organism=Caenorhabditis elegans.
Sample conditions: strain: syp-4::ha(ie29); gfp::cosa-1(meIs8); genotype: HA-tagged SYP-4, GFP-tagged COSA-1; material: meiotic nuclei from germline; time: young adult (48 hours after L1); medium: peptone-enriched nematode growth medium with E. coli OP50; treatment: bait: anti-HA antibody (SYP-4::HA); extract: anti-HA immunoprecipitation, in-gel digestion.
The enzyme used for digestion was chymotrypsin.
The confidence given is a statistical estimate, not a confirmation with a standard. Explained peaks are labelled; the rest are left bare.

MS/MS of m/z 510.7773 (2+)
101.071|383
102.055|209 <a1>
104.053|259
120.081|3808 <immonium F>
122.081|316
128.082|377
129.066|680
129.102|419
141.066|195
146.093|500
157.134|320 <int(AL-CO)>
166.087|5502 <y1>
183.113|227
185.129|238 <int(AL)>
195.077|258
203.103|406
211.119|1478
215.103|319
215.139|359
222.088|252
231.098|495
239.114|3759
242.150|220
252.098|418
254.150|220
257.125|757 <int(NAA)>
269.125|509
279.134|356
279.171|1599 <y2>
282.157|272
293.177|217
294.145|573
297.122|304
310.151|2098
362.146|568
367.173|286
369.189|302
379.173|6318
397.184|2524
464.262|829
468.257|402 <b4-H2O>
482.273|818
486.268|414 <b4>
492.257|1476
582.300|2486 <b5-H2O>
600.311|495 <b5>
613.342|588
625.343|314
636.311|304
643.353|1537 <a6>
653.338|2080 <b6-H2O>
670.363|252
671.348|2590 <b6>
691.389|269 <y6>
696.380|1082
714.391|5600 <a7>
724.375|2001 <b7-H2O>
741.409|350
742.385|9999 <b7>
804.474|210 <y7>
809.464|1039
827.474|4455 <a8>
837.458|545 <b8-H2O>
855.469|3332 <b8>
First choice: ESIRNAALF, 99%
Modified residues: none | Precursor mass error: +0.1 ppm | Intensity explained: 60% | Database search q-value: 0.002 | Neutral mass: 1019.540 Da | Cleavage: one end was not made by the enzyme | Stretches of unproven order: E1-S2